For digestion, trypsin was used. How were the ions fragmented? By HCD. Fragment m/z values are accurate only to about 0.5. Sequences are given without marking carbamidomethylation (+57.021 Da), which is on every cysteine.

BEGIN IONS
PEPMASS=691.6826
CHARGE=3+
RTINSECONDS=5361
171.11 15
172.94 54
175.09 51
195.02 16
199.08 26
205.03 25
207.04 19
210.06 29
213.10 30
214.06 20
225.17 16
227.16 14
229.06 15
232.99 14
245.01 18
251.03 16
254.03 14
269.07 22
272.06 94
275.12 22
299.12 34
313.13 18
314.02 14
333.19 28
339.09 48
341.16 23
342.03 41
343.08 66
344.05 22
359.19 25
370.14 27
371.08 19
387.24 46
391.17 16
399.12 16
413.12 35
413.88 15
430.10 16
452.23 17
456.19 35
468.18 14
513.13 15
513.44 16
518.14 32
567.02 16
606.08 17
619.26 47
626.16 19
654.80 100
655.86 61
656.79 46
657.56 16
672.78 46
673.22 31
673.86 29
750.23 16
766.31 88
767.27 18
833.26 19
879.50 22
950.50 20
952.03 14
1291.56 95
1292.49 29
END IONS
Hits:
1. [+43.0058]-EVALGVGIPEDAIFTMPDR	90%
Elemental formula: C91H145N23O30S; Theoretical neutral mass: 2072.0248 Da; Matched intensity: 45%; Backbone bonds with an ion: 13 of 18; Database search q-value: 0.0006; Neutral mass: 2072.026 Da
Ions assigned:
172.94 → b1
175.09 → y1
254.03 → b2-18
272.06 → b2
343.08 → b3
370.14 → y3-17
387.24 → y3
456.19 → b4
513.13 → b5
518.14 → y4
619.26 → y5
654.80 → b13^2
766.31 → y6
767.27 → y6 isotope
879.50 → b9
950.50 → y8
1291.56 → y11
1292.49 → y11 isotope